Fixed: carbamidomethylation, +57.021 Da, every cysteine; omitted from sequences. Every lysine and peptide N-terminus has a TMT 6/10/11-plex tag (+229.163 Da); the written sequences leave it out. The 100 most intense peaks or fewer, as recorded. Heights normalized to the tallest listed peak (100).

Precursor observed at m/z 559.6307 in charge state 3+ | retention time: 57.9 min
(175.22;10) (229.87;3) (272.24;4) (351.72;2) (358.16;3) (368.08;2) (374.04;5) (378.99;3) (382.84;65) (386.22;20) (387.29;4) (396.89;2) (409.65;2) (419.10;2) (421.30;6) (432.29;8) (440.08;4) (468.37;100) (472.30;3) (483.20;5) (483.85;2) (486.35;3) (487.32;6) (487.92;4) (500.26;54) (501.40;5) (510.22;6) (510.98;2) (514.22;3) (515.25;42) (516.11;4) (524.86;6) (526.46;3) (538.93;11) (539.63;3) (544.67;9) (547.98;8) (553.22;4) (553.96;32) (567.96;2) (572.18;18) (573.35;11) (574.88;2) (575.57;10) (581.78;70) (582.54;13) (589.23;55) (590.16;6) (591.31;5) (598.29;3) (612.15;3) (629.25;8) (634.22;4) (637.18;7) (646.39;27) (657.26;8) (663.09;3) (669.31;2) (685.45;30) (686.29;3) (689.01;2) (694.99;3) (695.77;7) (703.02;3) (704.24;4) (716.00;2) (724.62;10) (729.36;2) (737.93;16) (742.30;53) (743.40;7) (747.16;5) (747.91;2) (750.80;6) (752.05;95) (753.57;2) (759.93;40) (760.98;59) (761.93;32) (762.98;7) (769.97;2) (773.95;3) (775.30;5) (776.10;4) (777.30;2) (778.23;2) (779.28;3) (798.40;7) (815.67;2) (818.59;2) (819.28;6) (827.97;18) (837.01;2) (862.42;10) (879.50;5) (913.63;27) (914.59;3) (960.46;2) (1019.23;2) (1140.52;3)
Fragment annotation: 175.22 (y1); 500.26 (y4); 629.25 (y5); 742.30 (y6); 553.22 (y9++); 581.78 (y10++); 515.25 (b3); 572.18 (b4); 685.45 (b5); 798.40 (b6); 468.37 (b7++); 589.23 (b9++); 752.05 (b12++); 483.20 (y4-NH3); 862.42 (y7-NH3); 487.32 (a3); 386.22 (y3 or b2); 544.67 (y9-NH3++ or y9-H2O++); 646.39 (y11++ or b10++); 501.40 (y4 13C); 516.11 (b3 13C); 686.29 (b5 13C); 743.40 (y6 13C)
Peptide: GVEGLIDIENPNR with a sodium ion in place of a proton (+21.982 Da) (unlocalised)
ID confidence: 90%
Precursor neutral mass: 1675.870 Da

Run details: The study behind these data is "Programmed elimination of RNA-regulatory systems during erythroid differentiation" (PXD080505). The study covers Homo sapiens and Mus musculus. Sample details: material: sorted blood reticulocytes; method: TMT multiplexed, SPS-MS3 with FAIMS; fraction: BPRP fraction 12. Protein cleavage by trypsin. Method used for fragmentation: CID. MS2 resolution: low (0.5 m/z tolerance).